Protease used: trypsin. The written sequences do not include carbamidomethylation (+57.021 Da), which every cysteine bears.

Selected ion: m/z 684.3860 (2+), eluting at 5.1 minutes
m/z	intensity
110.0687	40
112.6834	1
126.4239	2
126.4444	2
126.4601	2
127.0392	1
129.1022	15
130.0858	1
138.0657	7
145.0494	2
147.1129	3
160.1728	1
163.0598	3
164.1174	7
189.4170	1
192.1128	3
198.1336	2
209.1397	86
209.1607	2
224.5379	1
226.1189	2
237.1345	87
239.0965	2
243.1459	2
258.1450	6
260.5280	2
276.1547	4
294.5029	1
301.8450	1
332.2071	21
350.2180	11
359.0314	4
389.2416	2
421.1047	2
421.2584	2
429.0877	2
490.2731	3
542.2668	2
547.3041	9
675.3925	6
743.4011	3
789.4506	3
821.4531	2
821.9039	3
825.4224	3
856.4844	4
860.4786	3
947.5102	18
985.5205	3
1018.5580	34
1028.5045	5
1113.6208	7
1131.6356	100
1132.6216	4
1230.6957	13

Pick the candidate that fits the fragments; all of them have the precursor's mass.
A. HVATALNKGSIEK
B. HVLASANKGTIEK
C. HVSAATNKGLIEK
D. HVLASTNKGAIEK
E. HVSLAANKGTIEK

Option B: HVLASANKGTIEK. b and y ions that find a matching peak: 7 for A, 16 for B, 7 for C, 12 for D and 12 for E.

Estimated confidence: near certain, 99%
Labelled peaks:
147.1129 y1
276.1547 y2
389.2416 y3
547.3041 y5
675.3925 y6
789.4506 y7
860.4786 y8
947.5102 y9
1018.5580 y10
1131.6356 y11
1230.6957 y12
237.1345 b2
350.2180 b3
421.2584 b4
821.4531 b8
490.2731 b10²⁺
129.1022 y1-H2O
130.0858 y1-NH3
258.1450 y2-H2O
1113.6208 y11-H2O
332.2071 b3-H2O
209.1397 a2
243.1459 int. NK
110.0687 Imm-H